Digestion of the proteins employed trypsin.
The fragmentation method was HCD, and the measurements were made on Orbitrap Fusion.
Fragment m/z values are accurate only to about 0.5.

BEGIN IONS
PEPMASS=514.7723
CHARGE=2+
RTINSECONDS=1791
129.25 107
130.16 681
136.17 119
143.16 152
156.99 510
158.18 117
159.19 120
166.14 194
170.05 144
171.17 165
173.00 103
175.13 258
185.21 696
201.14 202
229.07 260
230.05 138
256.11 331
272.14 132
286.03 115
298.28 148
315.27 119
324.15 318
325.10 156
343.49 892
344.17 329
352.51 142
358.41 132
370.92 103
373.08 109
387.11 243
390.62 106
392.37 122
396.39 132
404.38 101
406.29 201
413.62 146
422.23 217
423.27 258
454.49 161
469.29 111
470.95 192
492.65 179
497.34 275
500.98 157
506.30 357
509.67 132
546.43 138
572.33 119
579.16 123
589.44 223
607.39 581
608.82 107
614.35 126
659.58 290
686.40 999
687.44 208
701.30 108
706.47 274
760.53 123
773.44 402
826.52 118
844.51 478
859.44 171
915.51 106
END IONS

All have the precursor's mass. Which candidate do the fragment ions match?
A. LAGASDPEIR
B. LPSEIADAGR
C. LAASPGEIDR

The peptide is LAASPGEIDR (C).

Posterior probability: 99%
Ion assignments: y1 at 175.13; y5 at 589.44; y6 at 686.40; y6++ at 344.17; y7 at 773.44; y8 at 844.51; y9 at 915.51; b2 at 185.21; b3 at 256.11; b6 at 497.34; y5-NH3 at 572.33; a4 at 315.27; a9 or y8-H2O at 826.52; y6 isotope at 687.44